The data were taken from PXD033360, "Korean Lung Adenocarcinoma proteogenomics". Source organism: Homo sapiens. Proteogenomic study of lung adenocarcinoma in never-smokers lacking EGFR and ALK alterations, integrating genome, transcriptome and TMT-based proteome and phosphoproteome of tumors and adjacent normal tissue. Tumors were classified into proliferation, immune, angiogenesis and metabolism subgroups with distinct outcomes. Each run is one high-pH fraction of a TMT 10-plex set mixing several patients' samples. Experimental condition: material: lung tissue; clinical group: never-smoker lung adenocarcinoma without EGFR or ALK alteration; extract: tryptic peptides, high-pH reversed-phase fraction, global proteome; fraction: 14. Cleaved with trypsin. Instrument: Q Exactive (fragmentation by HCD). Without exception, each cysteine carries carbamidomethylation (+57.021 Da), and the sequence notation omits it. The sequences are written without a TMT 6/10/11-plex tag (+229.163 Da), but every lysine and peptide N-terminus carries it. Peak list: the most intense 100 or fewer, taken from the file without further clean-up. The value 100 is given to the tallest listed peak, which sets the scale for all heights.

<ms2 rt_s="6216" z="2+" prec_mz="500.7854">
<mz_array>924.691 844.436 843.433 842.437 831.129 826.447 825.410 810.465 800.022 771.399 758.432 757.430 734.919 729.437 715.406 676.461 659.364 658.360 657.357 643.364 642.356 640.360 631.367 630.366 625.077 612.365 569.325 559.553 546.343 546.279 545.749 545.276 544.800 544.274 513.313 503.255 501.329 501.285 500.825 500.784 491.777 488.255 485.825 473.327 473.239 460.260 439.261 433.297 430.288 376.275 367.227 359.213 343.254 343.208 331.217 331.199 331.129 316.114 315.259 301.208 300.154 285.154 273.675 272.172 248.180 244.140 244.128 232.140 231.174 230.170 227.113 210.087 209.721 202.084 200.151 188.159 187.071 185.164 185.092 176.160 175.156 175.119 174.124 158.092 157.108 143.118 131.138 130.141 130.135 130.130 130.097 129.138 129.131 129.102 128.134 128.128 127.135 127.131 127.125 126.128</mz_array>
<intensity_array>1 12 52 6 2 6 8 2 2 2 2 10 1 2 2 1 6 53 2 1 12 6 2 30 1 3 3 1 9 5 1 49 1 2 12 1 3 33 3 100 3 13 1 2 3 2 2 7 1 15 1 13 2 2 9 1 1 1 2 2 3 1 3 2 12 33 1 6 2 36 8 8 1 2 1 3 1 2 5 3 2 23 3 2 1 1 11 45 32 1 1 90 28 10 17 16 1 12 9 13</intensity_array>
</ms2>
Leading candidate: EDAIAPR (moderate, 80%)
Measured neutral mass: 999.556 Da
Assignments: 175.119: y1; 272.172: y2; 343.208: y3; 642.356: y6; 359.213: b1; 545.276: b3; 658.360: b4; 826.447: b6; 157.108: y1-H2O; 158.092: y1-NH3; 439.261: y4-NH3; 331.217: a1; 630.366: a4; 491.777: precursor-H2O^2+; 500.784: precursor^2+; 300.154: int. DAI; 230.170: whole tag; 126.128: tag reporter; 127.125: tag reporter; 127.131: tag reporter; 127.135: tag reporter; 128.128: tag reporter; 128.134: tag reporter; 129.131: tag reporter; 129.138: tag reporter; 130.130: tag reporter; 130.135: tag reporter; 130.141: tag reporter; 131.138: tag reporter; 231.174: whole tag 13C; 501.285: precursor^2+ 13C; 546.279: b3 13C; 631.367: a4 13C; 643.364: y6 13C; 659.364: b4 13C